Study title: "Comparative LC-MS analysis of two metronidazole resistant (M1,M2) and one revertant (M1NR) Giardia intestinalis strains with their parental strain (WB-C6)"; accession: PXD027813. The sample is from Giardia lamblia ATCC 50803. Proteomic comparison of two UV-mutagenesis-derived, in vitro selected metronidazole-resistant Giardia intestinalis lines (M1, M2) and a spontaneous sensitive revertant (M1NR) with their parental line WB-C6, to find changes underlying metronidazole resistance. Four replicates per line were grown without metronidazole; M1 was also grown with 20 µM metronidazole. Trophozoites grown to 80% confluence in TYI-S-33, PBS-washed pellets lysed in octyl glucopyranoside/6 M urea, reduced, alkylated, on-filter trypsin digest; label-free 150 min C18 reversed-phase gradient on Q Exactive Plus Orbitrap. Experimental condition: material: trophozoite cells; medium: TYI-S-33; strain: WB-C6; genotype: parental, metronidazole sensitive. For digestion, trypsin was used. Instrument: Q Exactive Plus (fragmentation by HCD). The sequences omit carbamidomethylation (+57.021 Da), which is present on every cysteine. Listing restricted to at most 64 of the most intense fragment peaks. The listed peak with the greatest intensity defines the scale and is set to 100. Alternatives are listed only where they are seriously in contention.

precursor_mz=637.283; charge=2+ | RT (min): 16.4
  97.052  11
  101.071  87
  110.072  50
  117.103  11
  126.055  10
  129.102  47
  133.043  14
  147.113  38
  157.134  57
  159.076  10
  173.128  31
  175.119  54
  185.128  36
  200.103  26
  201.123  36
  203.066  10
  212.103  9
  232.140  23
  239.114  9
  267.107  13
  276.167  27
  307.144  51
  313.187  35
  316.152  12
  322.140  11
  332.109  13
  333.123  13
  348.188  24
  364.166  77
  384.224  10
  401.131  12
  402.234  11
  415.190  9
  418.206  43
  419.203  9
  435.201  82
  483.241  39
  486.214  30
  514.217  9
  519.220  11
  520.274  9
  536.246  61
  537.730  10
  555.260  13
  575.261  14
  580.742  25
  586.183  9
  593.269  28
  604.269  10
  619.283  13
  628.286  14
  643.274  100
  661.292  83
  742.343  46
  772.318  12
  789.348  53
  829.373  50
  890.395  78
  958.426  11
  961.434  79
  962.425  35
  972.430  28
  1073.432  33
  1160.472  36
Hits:
1. ISDESVCGGHGR (99%)
PTMs: only the fixed ones | Formula: C49H80N18O20S | Bond coverage: 9 of 11 | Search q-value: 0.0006 | Organism: Giardia intestinalis | Neutral mass: 1272.551 Da | Termini: one end was not made by the enzyme | Order not shown by the fragments: G8-H10
Labelled peaks: 110.072 imm(H) | 133.043 imm(C(cam)) | 173.128 a_2 | 175.119 y_1 | 201.123 b_2 | 232.140 y_2 | 316.152 b_3 | 322.140 y_6^2 | 332.109 int SDE | 415.190 y_8^2 | 483.241 y_5 | 514.217 b_5-18 | 580.742 y_11^2 | 628.286 parent-18^2 | 643.274 y_6 | 742.343 y_7 | 829.373 y_8 | 958.426 y_9 | 1073.432 y_10 | 1160.472 y_11